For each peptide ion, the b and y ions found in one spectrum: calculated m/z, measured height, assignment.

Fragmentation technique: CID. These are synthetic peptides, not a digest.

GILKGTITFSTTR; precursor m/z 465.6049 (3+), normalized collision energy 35
pk 171.1128 74 = b(2)
pk 175.1190 111 = y(1)
pk 232.6268 37 = y(4)^2+
pk 276.1666 185 = y(2)
pk 306.1610 814 = y(5)^2+
pk 342.2262 37 = b(7)^2+
pk 356.6848 666 = y(6)^2+
pk 377.2143 444 = y(3)
pk 392.7500 999 = b(8)^2+
pk 412.2918 111 = b(4)
pk 413.2269 37 = y(7)^2+
pk 509.8002 481 = b(10)^2+
pk 556.3090 37 = y(10)^2+
pk 560.3240 37 = b(11)^2+
pk 570.3610 259 = b(6)
pk 611.3148 666 = y(5)
pk 612.8510 444 = y(11)^2+
pk 683.4450 555 = b(7)
pk 712.3624 74 = y(6)
pk 784.4927 555 = b(8)

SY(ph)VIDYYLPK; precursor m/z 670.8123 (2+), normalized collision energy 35
pk 244.1656 260 = y(2)
pk 331.0690 500 = b(2)
pk 357.2496 160 = y(3)
pk 430.1374 639 = b(3)
pk 456.2473 20 = y(7)^2+
pk 520.3130 170 = y(4)
pk 543.2214 300 = b(4)
pk 627.2963 20 = y(9)^2+
pk 658.2484 170 = b(5)
pk 683.3763 330 = y(5)
pk 798.4033 999 = y(6)
pk 821.3117 70 = b(6)
pk 911.4873 519 = y(7)
pk 984.3751 150 = b(7)
pk 1010.5557 490 = y(8)
pk 1097.4591 300 = b(8)
pk 1194.5118 20 = b(9)

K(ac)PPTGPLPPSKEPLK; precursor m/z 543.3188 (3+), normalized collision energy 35
pk 268.1656 90 = b(2)
pk 310.6738 70 = b(6)^2+
pk 357.2496 60 = y(3)
pk 365.2183 10 = b(3)
pk 367.2158 30 = b(7)^2+
pk 399.7396 20 = y(7)^2+
pk 415.7422 60 = b(8)^2+
pk 448.2660 999 = y(8)^2+
pk 466.2660 30 = b(4)
pk 486.2922 100 = y(4)
pk 504.8080 20 = y(9)^2+
pk 507.7846 10 = b(10)^2+
pk 523.2875 180 = b(5)
pk 581.8452 30 = y(11)^2+
pk 614.3872 20 = y(5)
pk 620.3402 20 = b(6)
pk 632.3690 30 = y(12)^2+
pk 636.3533 60 = b(12)^2+
pk 680.8954 879 = y(13)^2+
pk 684.8797 10 = b(13)^2+
pk 701.4192 40 = y(6)
pk 729.4218 310 = y(14)^2+
pk 733.4243 589 = b(7)
pk 741.4218 50 = b(14)^2+
pk 798.4720 290 = y(7)
pk 895.5247 180 = y(8)

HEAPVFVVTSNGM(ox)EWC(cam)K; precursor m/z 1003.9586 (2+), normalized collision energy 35
pk 338.1459 193 = b(3)
pk 440.2398 32 = b(8)^2+
pk 493.2228 97 = y(3)
pk 514.2022 97 = y(8)^2+
pk 534.2671 97 = b(5)
pk 564.7261 64 = y(9)^2+
pk 591.3011 64 = b(11)^2+
pk 614.2603 64 = y(10)^2+
pk 619.8118 97 = b(12)^2+
pk 622.2654 64 = y(4)
pk 663.7945 97 = y(11)^2+
pk 681.3355 290 = b(6)
pk 693.3295 64 = b(13)^2+
pk 757.8508 226 = b(14)^2+
pk 769.3008 97 = y(5)
pk 780.4039 483 = b(7)
pk 786.8629 97 = y(13)^2+
pk 826.3222 258 = y(6)
pk 835.3893 97 = y(14)^2+
pk 870.9078 419 = y(15)^2+
pk 879.4723 741 = b(8)
pk 930.9058 161 = b(16)^2+
pk 940.3652 548 = y(7)
pk 980.5200 290 = b(9)
pk 1027.3972 322 = y(8)
pk 1067.5520 161 = b(10)
pk 1128.4448 935 = y(9)
pk 1181.5950 161 = b(11)
pk 1227.5133 774 = y(10)
pk 1238.6165 97 = b(12)
pk 1326.5817 354 = y(11)
pk 1385.6519 97 = b(13)
pk 1473.6501 451 = y(12)
pk 1514.6945 129 = b(14)
pk 1572.7185 32 = y(13)
pk 1669.7712 999 = y(14)
pk 1700.7737 64 = b(15)
pk 1740.8083 548 = y(15)
pk 1860.8043 32 = b(16)

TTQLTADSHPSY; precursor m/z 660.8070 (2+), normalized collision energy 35
pk 203.1026 40 = b(2)
pk 269.1132 30 = y(2)
pk 331.1612 130 = b(3)
pk 353.1456 20 = y(6)^2+
pk 366.1660 230 = y(3)
pk 439.1880 30 = y(8)^2+
pk 444.2453 320 = b(4)
pk 478.2276 10 = b(9)^2+
pk 495.7300 30 = y(9)^2+
pk 503.2249 90 = y(4)
pk 526.7540 50 = b(10)^2+
pk 545.2930 210 = b(5)
pk 559.7593 789 = y(10)^2+
pk 570.2700 140 = b(11)^2+
pk 590.2569 380 = y(5)
pk 610.2831 110 = y(11)^2+
pk 616.3301 230 = b(6)
pk 705.2839 490 = y(6)
pk 731.3570 170 = b(7)
pk 776.3210 719 = y(7)
pk 818.3890 70 = b(8)
pk 877.3687 999 = y(8)
pk 955.4479 330 = b(9)
pk 990.4527 559 = y(9)
pk 1052.5007 10 = b(10)
pk 1118.5112 240 = y(10)
pk 1139.5327 20 = b(11)

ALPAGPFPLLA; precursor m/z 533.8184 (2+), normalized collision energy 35
pk 185.1284 136 = b(2)
pk 203.1390 318 = y(2)
pk 353.2183 182 = b(4)
pk 410.2398 182 = b(5)
pk 413.2758 863 = y(4)
pk 507.2926 136 = b(6)
pk 560.3442 91 = y(5)
pk 654.3610 727 = b(7)
pk 657.3970 182 = y(6)
pk 714.4185 272 = y(7)
pk 864.4978 999 = b(9)
pk 882.5084 182 = y(9)
pk 977.5818 182 = b(10)

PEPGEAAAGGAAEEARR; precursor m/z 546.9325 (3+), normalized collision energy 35
pk 227.1026 50 = b(2)
pk 565.2891 10 = y(12)^2+
pk 706.8475 999 = y(15)^2+

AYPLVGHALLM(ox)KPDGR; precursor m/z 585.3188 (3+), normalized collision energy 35
pk 232.1404 81 = y(2)
pk 235.1077 54 = b(2)
pk 577.3110 54 = y(10)^2+
pk 605.8217 162 = y(11)^2+
pk 655.8681 189 = b(12)^2+
pk 711.8979 81 = y(13)^2+
pk 760.4243 999 = y(14)^2+
pk 761.9080 351 = b(14)^2+

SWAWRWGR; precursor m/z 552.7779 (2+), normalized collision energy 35
pk 175.1190 285 = y(1)
pk 232.1404 171 = y(2)
pk 274.1186 999 = b(2)
pk 287.6641 86 = y(4)^2+
pk 345.1557 314 = b(3)
pk 380.7037 200 = y(5)^2+
pk 416.2223 542 = y(6)^2+
pk 418.2197 999 = y(3)
pk 465.7221 57 = b(7)^2+
pk 509.2619 428 = y(7)^2+
pk 531.2350 285 = b(4)
pk 574.3209 143 = y(4)
pk 687.3362 599 = b(5)
pk 760.4001 228 = y(5)
pk 831.4373 371 = y(6)
pk 873.4155 171 = b(6)
pk 930.4370 657 = b(7)

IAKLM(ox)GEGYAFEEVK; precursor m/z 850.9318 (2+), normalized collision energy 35
pk 246.1812 40 = y(2)
pk 313.2234 40 = b(3)
pk 375.2238 40 = y(3)
pk 408.7178 80 = b(8)^2+
pk 426.3075 190 = b(4)
pk 471.7320 20 = y(8)^2+
pk 490.2495 20 = b(9)^2+
pk 504.2664 90 = y(4)
pk 536.2533 10 = y(9)^2+
pk 564.7640 10 = y(10)^2+
pk 573.3429 160 = b(5)
pk 599.3022 30 = b(11)^2+
pk 630.3643 50 = b(6)
pk 638.2817 10 = y(11)^2+
pk 651.3348 160 = y(5)
pk 663.8235 40 = b(12)^2+
pk 694.8237 20 = y(12)^2+
pk 722.3719 200 = y(6)
pk 728.3448 110 = b(13)^2+
pk 759.4069 999 = b(7)
pk 777.8791 70 = b(14)^2+
pk 794.3898 210 = y(14)^2+
pk 816.4284 60 = b(8)
pk 885.4352 70 = y(7)
pk 942.4567 350 = y(8)
pk 979.4918 110 = b(9)
pk 1050.5288 110 = b(10)
pk 1071.4993 130 = y(9)
pk 1128.5208 579 = y(10)
pk 1197.5973 100 = b(11)
pk 1275.5562 470 = y(11)
pk 1326.6399 90 = b(12)
pk 1388.6403 340 = y(12)
pk 1455.6825 150 = b(13)
pk 1554.7509 90 = b(14)

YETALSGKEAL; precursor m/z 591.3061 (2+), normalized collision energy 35
pk 203.1390 80 = y(2)
pk 293.1132 430 = b(2)
pk 332.1816 30 = y(3)
pk 394.1609 170 = b(3)
pk 394.7292 20 = y(8)^2+
pk 445.2531 40 = y(9)^2+
pk 460.2766 70 = y(4)
pk 465.1980 150 = b(4)
pk 490.2402 130 = b(9)^2+
pk 509.7744 10 = y(10)^2+
pk 517.2980 779 = y(5)
pk 525.7587 999 = b(10)^2+
pk 578.2820 450 = b(5)
pk 604.3301 999 = y(6)
pk 665.3141 250 = b(6)
pk 717.4141 450 = y(7)
pk 722.3356 30 = b(7)
pk 788.4512 270 = y(8)
pk 850.4305 100 = b(8)
pk 889.4989 759 = y(9)
pk 979.4731 310 = b(9)
pk 1050.5103 619 = b(10)

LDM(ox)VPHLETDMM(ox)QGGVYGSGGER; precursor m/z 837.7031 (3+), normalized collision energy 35
pk 355.1705 10 = b(6)^2+
pk 361.1830 30 = y(3)
pk 376.1537 40 = b(3)
pk 418.2045 100 = y(4)
pk 441.2092 10 = y(9)^2+
pk 469.7200 10 = y(10)^2+
pk 475.2221 60 = b(4)
pk 476.2339 40 = b(8)^2+
pk 505.2365 110 = y(5)
pk 526.7577 30 = b(9)^2+
pk 533.7493 40 = y(11)^2+
pk 562.2579 509 = y(6)
pk 572.2748 40 = b(5)
pk 584.2712 40 = b(10)^2+
pk 607.2670 140 = y(12)^2+
pk 649.7914 70 = b(11)^2+
pk 672.7872 100 = y(13)^2+
pk 709.3338 120 = b(6)
pk 723.3091 220 = b(12)^2+
pk 725.3213 999 = y(7)
pk 730.3007 80 = y(14)^2+
pk 780.8245 110 = y(15)^2+
pk 787.3384 450 = b(13)^2+
pk 815.8491 380 = b(14)^2+
pk 822.4178 170 = b(7)
pk 824.3897 140 = y(8)
pk 844.3599 80 = b(15)^2+
pk 845.3458 30 = y(16)^2+
pk 881.4112 270 = y(9)
pk 893.8940 759 = b(16)^2+
pk 901.8878 60 = y(17)^2+
pk 938.4326 480 = y(10)
pk 951.4604 80 = b(8)
pk 970.4173 30 = y(18)^2+
pk 975.4257 470 = b(17)^2+
pk 1003.9365 80 = b(18)^2+
pk 1018.9437 140 = y(19)^2+
pk 1047.4525 160 = b(19)^2+
pk 1052.5081 30 = b(9)
pk 1066.4912 210 = y(11)
pk 1068.4779 170 = y(20)^2+
pk 1075.9633 30 = b(20)^2+
pk 1104.4740 40 = b(21)^2+
pk 1141.9956 50 = y(21)^2+
pk 1167.5350 80 = b(10)
pk 1168.9952 40 = b(22)^2+
pk 1199.5090 30 = y(22)^2+
pk 1213.5266 40 = y(12)
pk 1298.5756 110 = b(11)
pk 1344.5671 10 = y(13)
pk 1445.6110 50 = b(12)

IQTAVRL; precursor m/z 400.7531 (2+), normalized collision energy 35
pk 242.1499 460 = b(2)
pk 288.2030 30 = y(2)
pk 335.2057 170 = b(6)^2+
pk 343.1976 70 = b(3)
pk 344.2110 70 = y(6)^2+
pk 387.2714 40 = y(3)
pk 414.2347 10 = b(4)
pk 458.3085 110 = y(4)
pk 559.3562 999 = y(5)
pk 669.4042 10 = b(6)
pk 687.4148 30 = y(6)

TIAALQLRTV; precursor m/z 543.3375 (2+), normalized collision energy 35
pk 215.1390 106 = b(2)
pk 219.1339 259 = y(2)
pk 286.1761 35 = b(3)
pk 357.2133 153 = b(4)
pk 365.2345 35 = y(6)^2+
pk 375.2350 270 = y(3)
pk 400.7531 47 = y(7)^2+
pk 434.2742 212 = b(8)^2+
pk 436.2716 129 = y(8)^2+
pk 470.2973 376 = b(5)
pk 484.7980 999 = b(9)^2+
pk 488.3191 364 = y(4)
pk 598.3559 153 = b(6)
pk 616.3777 423 = y(5)
pk 711.4399 141 = b(7)
pk 729.4617 294 = y(6)
pk 800.4988 129 = y(7)
pk 867.5411 646 = b(8)
pk 871.5359 317 = y(8)
pk 968.5887 106 = b(9)